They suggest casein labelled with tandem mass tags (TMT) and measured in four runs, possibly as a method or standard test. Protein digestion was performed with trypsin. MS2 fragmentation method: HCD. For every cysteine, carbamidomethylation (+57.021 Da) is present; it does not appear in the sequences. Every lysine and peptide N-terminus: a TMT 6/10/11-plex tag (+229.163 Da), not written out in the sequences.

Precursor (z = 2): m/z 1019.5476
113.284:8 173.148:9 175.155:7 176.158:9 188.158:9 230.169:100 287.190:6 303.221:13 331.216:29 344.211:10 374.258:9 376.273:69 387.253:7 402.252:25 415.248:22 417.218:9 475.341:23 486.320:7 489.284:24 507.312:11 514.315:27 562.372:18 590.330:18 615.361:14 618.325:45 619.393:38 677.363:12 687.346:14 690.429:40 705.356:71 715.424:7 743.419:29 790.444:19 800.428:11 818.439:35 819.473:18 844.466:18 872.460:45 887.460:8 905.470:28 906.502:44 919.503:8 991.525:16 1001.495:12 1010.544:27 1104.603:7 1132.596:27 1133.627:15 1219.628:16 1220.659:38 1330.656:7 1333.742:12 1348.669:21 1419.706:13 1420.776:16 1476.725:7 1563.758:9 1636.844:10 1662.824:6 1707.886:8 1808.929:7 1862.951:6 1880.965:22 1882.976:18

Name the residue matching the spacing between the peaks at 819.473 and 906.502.
The two peaks differ by 87.029; this matches serine (S), residue mass 87.032.

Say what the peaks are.
376.273 [y(1)]; 475.341 [y(2)]; 562.372 [y(3)]; 619.393 [y(4)]; 690.429 [y(5)]; 819.473 [y(6)]; 906.502 [y(7)]; 1133.627 [y(9)]; 1220.659 [y(10)]; 1333.742 [y(11)]; 1420.776 [y(12)]; 1636.844 [y(14)]; 1707.886 [y(15)]; 331.216 [b(1)]; 402.252 [b(2)]; 489.284 [b(3)]; 618.325 [b(4)]; 705.356 [b(5)]; 818.439 [b(6)]; 905.470 [b(7)]; 1132.596 [b(9)]; 1219.628 [b(10)]; 1348.669 [b(11)]; 1419.706 [b(12)]; 1476.725 [b(13)]; 1563.758 [b(14)]; 1662.824 [b(15)]; 687.346 [b(5)-H2O]; 800.428 [b(6)-H2O]; 887.460 [b(7)-H2O]; 1001.495 [b(8)-H2O]; 1330.656 [b(11)-H2O]; 303.221 [a(1)]; 374.258 [a(2)]; 590.330 [a(4)]; 677.363 [a(5)]; 790.444 [a(6)]; 1104.603 [a(9)]; 1010.544 [prec-H2O++]; 230.169 [intact tag]

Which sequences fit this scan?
{"TASESISNLSEAGSVK": 0.99}

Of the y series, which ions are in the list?
y1, y2, y3, y4, y5, y6, y7, y9, y10, y11, y12, y14 and y15.

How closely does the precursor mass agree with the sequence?
Referenced to the computed m/z of 1019.5571, the error is -9.3 ppm.